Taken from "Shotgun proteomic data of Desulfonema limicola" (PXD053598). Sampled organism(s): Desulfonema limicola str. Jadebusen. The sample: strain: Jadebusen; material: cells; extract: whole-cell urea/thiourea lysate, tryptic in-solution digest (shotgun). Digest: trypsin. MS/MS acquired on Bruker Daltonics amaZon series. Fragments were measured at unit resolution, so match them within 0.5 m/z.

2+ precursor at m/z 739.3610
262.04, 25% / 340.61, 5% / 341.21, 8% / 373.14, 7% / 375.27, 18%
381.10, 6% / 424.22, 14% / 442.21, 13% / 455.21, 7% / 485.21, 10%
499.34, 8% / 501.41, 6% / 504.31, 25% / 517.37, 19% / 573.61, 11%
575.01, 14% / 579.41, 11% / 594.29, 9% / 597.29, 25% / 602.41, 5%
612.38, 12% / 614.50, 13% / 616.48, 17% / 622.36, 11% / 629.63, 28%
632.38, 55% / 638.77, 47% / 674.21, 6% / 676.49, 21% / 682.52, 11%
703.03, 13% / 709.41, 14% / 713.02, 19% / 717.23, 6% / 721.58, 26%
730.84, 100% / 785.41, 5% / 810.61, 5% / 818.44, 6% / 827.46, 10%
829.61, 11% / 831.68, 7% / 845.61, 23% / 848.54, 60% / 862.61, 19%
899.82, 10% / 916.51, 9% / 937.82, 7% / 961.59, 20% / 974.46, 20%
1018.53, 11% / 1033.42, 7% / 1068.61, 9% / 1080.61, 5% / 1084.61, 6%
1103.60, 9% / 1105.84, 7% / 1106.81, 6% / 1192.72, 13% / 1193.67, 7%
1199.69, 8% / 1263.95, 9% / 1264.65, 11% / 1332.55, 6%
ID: ITASSGLSQEEIDK [very strong, 99%]
Modified residues: none
Calculated mass: 1476.7308 Da
Precursor error: -15.8 ppm
Explained intensity: 52%
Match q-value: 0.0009
From protein: Chaperone protein DnaK (dnaK, A0A975GEU7)
Taxon: Desulfonema limicola
Observed mass: 1476.707 Da
Order taken from the database: I1-T2, D13-K14
Peaks accounted for: precursor-H2O^2 (730.84); y7 (848.54); y12^2 (632.38); y2 (262.04); y4 (504.31); b9 (845.61); y8 (961.59); b10 (974.46); b6 (517.37); y3 (375.27); y5-NH3 (616.48); b5-H2O (442.21); y11 (1192.72); b7-H2O (612.38); y9 (1018.53); b9-H2O (827.46); y12 (1263.95); b11 (1103.60); b6-H2O (499.34); b12-NH3 (1199.69); b4 (373.14); y11 isotope (1193.67); b8 (717.23); a7 (602.41)